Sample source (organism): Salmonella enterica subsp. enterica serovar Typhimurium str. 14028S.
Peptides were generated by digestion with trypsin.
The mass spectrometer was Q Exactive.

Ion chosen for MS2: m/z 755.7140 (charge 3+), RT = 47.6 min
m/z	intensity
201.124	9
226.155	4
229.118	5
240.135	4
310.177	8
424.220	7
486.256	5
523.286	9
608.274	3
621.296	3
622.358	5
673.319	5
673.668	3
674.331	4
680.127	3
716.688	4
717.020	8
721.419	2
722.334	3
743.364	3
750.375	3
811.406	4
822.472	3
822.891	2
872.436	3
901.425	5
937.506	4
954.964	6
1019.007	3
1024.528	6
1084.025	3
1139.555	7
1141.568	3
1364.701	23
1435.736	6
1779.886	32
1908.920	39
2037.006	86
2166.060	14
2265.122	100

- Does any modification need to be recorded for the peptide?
  Negative.

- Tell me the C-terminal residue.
  Lysine [K].

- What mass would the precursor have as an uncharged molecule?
  Take the m/z, subtract 1.00728, multiply what remains by 3, and you get 2264.120 Da.

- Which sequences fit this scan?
  VEKEGTGEAPKDSDTVVVNYK (very strong)

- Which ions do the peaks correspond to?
  201.12 a2; 226.16 int(PK); 229.12 b2; 310.18 y2; 424.22 y3; 486.26 b4; 523.29 y4; 621.30 b12^2; 622.36 y5; 674.33 y12-NH3^2; 721.42 y6; 722.33 b14^2; 811.41 y15^2; 822.47 y7; 901.43 b9; 937.51 y8; 954.96 y18^2; 1019.01 y19^2; 1024.53 y9; 1139.56 y10; 1364.70 y12; 1435.74 y13; 1779.89 y17; 1908.92 y18; 2037.01 y19; 2166.06 y20; 2265.12 parent

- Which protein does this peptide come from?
  Peptidyl-prolyl cis-trans isomerase (fkpA, A0A0F6B7Q0, Salmonella typhimurium), residues 152 to 172 (other genes whose proteins hold it: 8).